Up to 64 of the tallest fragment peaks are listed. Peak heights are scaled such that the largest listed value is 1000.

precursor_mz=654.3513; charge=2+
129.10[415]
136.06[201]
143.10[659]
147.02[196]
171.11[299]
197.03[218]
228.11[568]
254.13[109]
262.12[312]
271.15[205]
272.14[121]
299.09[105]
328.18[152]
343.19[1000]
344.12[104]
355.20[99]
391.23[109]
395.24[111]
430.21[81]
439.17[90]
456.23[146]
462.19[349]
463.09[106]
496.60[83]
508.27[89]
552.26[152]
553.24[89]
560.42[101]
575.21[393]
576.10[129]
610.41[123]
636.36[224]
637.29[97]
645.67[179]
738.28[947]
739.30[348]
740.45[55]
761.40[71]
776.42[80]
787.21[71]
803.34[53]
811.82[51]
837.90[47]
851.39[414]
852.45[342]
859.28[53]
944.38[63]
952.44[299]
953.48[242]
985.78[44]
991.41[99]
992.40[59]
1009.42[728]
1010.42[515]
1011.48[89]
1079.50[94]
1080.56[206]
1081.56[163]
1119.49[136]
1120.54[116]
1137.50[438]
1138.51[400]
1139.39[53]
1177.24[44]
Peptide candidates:
1. GLGAGTLYIAESR 0.99
Chemical formula: C57H94N16O19
Precursor error: -0.1 ppm
Explained intensity: 60%
Backbone bonds with an ion: 10 of 12
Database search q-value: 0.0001
From protein: Methylosome subunit pICln (clns1a.L, Q6NRW7)
Residues: 29-41
Taxon: Xenopus laevis
Fragment assignments:
- y2, 262.12
- y3, 391.23
- y4, 462.19
- y5, 575.21
- y6, 738.28
- y7, 851.39
- y8, 952.44
- y9, 1009.42
- y10, 1080.56
- y11, 1137.50
- b2, 171.11
- b3, 228.11
- b4, 299.09
- y9-H2O, 991.41
- y11-H2O, 1119.49
- y11-H2O^2, 560.42
- b6-H2O, 439.17
- b7-H2O, 552.26
- a2, 143.10
- a4, 271.15
- a5, 328.18
- immonium Y, 136.06
- y4 M+1, 463.09
- y5 M+1, 576.10
- y6 M+1, 739.30
- y9 M+1, 1010.42
- y10 M+1, 1081.56

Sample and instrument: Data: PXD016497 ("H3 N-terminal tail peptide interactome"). This sample is of Xenopus laevis origin. Sample conditions: material: egg extract; extract: biotinylated H3.3 N-terminal tail peptide pull-down, streptavidin beads. Proteins were cut into peptides with trypsin. Acquisition details: instrument Orbitrap Fusion, fragmentation HCD. Fragment m/z values are accurate only to about 0.5.